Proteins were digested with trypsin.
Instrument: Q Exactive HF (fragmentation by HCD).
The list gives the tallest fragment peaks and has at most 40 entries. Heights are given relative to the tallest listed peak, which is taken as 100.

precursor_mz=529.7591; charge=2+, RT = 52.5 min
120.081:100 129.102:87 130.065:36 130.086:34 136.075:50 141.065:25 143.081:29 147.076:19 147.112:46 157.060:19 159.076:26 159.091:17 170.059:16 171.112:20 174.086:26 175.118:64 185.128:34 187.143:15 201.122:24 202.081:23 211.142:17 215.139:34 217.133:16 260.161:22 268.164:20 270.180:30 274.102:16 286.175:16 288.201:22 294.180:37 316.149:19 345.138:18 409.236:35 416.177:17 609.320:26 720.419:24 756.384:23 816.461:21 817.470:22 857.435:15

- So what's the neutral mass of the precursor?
  Evaluating 2 × (m/z − 1.00728) gives 1057.504 Da.

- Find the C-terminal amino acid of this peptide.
  K = lysine.

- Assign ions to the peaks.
  y1 147.112, y2 294.180, y5 609.320, y6 756.384, y7 857.435, b2 202.081, y1-H2O 129.102, y1-NH3 130.086, a2 174.086, internal SEV 316.149, Imm-F 120.081

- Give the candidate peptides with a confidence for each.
  NSTFSEVFK (confidence 0.99)

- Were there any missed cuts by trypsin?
  None were missed.

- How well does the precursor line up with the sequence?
  Theoretical m/z = 529.7613, thus error = -4.1 ppm.

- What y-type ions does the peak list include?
  y1, y2, y5, y6 and y7.